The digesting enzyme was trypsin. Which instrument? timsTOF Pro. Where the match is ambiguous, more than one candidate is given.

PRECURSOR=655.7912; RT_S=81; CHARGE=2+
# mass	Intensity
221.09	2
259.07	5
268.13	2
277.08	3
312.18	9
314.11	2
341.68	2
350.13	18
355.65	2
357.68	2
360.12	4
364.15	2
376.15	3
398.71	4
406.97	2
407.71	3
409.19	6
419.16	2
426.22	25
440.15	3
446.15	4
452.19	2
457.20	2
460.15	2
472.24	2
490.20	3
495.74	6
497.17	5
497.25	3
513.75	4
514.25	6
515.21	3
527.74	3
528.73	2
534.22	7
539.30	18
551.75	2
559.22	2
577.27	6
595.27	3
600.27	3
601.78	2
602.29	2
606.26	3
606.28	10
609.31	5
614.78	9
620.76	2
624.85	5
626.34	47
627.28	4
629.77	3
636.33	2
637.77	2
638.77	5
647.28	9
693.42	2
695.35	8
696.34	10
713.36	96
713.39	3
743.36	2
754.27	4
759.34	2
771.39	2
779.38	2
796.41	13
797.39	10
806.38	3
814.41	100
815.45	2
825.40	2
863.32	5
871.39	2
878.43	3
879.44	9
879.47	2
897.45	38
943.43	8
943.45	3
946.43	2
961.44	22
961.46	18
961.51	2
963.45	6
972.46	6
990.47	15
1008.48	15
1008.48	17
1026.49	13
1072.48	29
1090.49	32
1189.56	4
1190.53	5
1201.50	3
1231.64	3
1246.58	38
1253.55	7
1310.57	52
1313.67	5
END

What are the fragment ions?
221.09 b2; 277.08 EM(ox) internal; 312.18 y2; 350.13 b3; 398.71 y7-H2O²⁺; 407.71 y7²⁺; 409.19 y3-NH3; 426.22 y3; 440.15 YEM(ox) internal; 497.17 b4; 534.22 b5-CH4SO; 539.30 y4; 609.31 y5-NH3; 626.34 y5; 627.28 y10²⁺; 647.28 p-NH3²⁺; 695.35 y6-H2O; 696.34 y6-NH3; 713.36 y6; 754.27 b7-H2O; 796.41 y7-H2O; 797.39 y7-NH3; 814.41 y7; 897.45 y8-CH4SO; 943.43 y8-H2O; 961.44 y8; 1026.49 y9-CH4SO; 1072.48 y9-H2O; 1090.49 y9; 1189.56 y10-CH4SO; 1253.55 y10; 1310.57 p

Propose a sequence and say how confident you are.
GYEM(ox)TSSINHR, probability 0.99

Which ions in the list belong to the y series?
y2, y3, y4, y5, y6, y7, y8, y9 and y10.

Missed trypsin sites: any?
It has none.

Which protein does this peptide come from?
Complement factor H-like (LOC113064972, A0A6P6M6D8, Carassius auratus), residues 115 to 125; it is shared, with other genes numbering 1.

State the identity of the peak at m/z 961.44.
At m/z 961.44 the ion is y8, which denotes the last 8 residues (MTSSINHR), charge 1+.